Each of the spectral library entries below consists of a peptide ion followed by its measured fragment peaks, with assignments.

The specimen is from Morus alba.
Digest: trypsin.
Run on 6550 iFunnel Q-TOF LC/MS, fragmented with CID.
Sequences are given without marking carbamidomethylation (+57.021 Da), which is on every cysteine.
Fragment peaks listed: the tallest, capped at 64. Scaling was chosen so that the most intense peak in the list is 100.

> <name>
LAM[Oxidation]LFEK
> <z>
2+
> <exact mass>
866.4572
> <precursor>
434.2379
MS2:
86.0951 : 100 = imm. L/I
185.1265 : 50 = b2
72.0800 : 49
754.3821 : 40 = y6
56.0493 : 29
536.3079 : 26 = y4
683.3409 : 22 = y5
157.1325 : 20 = a2
320.0984 : 20
457.2046 : 18
464.1796 : 17
423.2242 : 15 = y3
247.0650 : 13
147.1109 : 13 = y1
417.8773 : 11
390.1961 : 11
103.0484 : 11
276.1535 : 10 = y2
185.1613 : 10
690.3818 : 10 = y6-CH4SO
425.2172 : 10
382.4421 : 10
619.3334 : 10
280.0432 : 9
342.2192 : 9
641.3903 : 8
129.1006 : 8 = y1-H2O
260.1045 : 8
214.1032 : 8
658.3782 : 8
120.0774 : 8
743.8721 : 8
358.1666 : 8
277.1684 : 8
550.7692 : 8
375.8159 : 8
298.0505 : 8
416.8451 : 8
84.0789 : 7
902.5057 : 7
528.3046 : 7
136.0741 : 7
320.6856 : 7
200.1423 : 7
483.6682 : 7
755.3743 : 7
359.2671 : 7
360.7067 : 7
364.2043 : 7
417.8350 : 6
384.2511 : 6
529.2872 : 6
416.2564 : 6
385.1841 : 6
55.0551 : 6
143.0782 : 6
361.4258 : 5
537.2476 : 5
185.6770 : 5
183.0847 : 5
622.3046 : 5
429.9352 : 5
495.7139 : 5
768.3911 : 5
//
Certainty: 99%